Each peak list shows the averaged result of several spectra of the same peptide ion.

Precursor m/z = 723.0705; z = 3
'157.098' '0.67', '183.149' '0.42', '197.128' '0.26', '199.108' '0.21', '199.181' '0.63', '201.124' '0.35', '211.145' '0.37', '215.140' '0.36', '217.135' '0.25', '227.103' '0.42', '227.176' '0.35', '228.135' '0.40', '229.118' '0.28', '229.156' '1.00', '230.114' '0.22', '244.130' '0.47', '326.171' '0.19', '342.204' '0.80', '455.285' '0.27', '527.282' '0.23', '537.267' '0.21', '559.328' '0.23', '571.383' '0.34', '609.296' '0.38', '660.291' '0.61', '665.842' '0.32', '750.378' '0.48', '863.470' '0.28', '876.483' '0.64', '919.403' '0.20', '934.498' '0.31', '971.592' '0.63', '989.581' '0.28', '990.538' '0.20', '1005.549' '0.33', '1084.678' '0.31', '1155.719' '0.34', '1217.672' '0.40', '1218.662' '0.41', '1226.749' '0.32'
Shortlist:
1. LLD[Carboxy]NAAADLAAISGQKPLITK (0.90)
PTMs: carboxylation on D3; Molecular formula: C95H163N25O32; Calculated mass: 2166.1896 Da; Share of listed intensity explained: 26%; Backbone bonds with an ion: 6 of 20; Organism: Escherichia coli; Order taken from the database: D3-L9, S13-K16, P17-K21
Matched peaks:
'157.098' '0.67' "unassigned", '183.149' '0.42' "unassigned", '197.128' '0.26' "unassigned", '199.108' '0.21' "unassigned", '199.181' '0.63' "a2", '201.124' '0.35' "unassigned", '211.145' '0.37' "unassigned", '215.140' '0.36' "unassigned", '217.135' '0.25' "unassigned", '227.103' '0.42' "unassigned", '227.176' '0.35' "b2", '228.135' '0.40' "unassigned", '229.118' '0.28' "unassigned", '229.156' '1.00' "y4-NH3 2+", '230.114' '0.22' "unassigned", '244.130' '0.47' "unassigned", '326.171' '0.19' "unassigned", '342.204' '0.80' "unassigned", '455.285' '0.27' "unassigned", '527.282' '0.23' "unassigned", '537.267' '0.21' "unassigned", '559.328' '0.23' "unassigned", '571.383' '0.34' "y5", '609.296' '0.38' "unassigned", '660.291' '0.61' "unassigned", '665.842' '0.32' "unassigned", '750.378' '0.48' "unassigned", '863.470' '0.28' "unassigned", '876.483' '0.64' "unassigned", '919.403' '0.20' "unassigned", '934.498' '0.31' "unassigned", '971.592' '0.63' "y9", '989.581' '0.28' "unassigned", '990.538' '0.20' "unassigned", '1005.549' '0.33' "unassigned", '1084.678' '0.31' "y10", '1155.719' '0.34' "y11", '1217.672' '0.40' "unassigned", '1218.662' '0.41' "unassigned", '1226.749' '0.32' "y12"

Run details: organism=Escherichia coli. Fragment ions were generated by HCD.